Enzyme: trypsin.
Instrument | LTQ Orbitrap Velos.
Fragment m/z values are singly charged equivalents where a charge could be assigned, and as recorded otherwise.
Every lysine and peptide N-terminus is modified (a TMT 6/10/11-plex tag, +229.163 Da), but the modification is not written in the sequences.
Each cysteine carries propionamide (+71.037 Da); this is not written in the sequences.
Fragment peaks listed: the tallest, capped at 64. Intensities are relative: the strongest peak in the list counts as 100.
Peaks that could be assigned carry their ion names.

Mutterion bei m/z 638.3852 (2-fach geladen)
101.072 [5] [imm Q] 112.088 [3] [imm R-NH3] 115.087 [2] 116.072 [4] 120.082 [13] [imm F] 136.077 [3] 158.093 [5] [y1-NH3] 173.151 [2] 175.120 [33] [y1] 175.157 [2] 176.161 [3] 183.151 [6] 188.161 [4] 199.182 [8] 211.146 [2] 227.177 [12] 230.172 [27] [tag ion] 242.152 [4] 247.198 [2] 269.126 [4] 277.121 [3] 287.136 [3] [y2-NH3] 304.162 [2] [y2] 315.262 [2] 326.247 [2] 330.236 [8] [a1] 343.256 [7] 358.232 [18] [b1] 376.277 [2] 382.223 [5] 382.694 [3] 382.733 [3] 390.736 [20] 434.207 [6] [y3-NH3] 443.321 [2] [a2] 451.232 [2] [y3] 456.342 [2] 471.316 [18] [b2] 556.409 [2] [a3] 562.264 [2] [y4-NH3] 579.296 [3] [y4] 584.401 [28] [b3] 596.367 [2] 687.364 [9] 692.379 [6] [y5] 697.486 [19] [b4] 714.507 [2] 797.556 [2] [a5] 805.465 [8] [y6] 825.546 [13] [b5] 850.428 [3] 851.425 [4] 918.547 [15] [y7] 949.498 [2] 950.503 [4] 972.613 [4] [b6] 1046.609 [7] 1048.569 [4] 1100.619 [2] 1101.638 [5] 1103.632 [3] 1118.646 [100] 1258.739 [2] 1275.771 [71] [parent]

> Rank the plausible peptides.
QLLLQFER [0.99]

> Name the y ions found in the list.
y1, y2, y3, y4, y5, y6 and y7.

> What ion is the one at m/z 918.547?
You are looking at y7 at m/z 918.547, which corresponds to the last 7 residues (LLLQFER), charge 1+.